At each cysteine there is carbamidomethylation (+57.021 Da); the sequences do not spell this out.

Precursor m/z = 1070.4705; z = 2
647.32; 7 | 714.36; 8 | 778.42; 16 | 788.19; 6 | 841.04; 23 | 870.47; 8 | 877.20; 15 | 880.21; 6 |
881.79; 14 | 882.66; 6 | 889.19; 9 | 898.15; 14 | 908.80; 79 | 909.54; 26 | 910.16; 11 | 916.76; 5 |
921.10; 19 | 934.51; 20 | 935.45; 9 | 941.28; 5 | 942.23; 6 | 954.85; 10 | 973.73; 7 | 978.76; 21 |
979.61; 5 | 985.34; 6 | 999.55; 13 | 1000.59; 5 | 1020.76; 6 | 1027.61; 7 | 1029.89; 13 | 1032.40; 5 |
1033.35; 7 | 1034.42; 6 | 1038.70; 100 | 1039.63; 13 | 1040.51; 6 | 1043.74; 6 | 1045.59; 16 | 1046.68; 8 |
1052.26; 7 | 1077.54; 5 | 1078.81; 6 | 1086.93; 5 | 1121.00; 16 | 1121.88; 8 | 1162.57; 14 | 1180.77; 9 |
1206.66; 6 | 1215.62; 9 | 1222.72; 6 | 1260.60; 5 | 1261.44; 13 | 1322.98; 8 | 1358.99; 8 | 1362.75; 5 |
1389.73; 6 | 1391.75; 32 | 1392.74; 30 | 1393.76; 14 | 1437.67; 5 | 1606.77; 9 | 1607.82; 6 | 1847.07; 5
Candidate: VAESFGCNLVEGVMSHEM[Oxidation]K
Chance of being right: 0.90
Runners-up: VAESFGCNLVEGVM[Oxidation]SHEMK (confidence 0.10)
The doubt is over which residue is modified.
Modified residues: oxidation on M18; Molecular formula: C89H142N24O31S3; Monoisotopic mass: 2138.9435 Da; Matched intensity: 18%; Bonds covered: 8 of 18; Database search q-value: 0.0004; Taxon: Chlamydomonas reinhardtii; Precursor neutral mass: 2138.926 Da
Fragment ions (best match): 647.32 [y5]; 778.42 [y6]; 921.10 [y16²⁺]; 934.51 [y8]; 935.45 [y8+i]; 1045.59 [y9-H2O]; 1046.68 [y9-H2O+i]; 1077.54 [b10]; 1162.57 [y10]; 1206.66 [b11]; 1362.75 [b13]; 1389.73 [y12]; 1606.77 [y14]; 1607.82 [y14+i]

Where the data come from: Source species: Chlamydomonas reinhardtii. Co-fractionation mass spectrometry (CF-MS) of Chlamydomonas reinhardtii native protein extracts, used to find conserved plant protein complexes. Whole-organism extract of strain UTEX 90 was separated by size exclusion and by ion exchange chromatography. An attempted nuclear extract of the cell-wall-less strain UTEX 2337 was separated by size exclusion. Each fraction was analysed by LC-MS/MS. The sample: run type: fraction series; strain: UTEX 2337 (cell wall-less); material: whole cells; extract: nuclear extract (CelLytic PN kit); method: size exclusion fractionation (BioSep-SEC-s4000), Orbitrap Fusion; fraction: 34. Proteins were cut into peptides with trypsin. The fragment scans are low resolution (about ±0.5 m/z).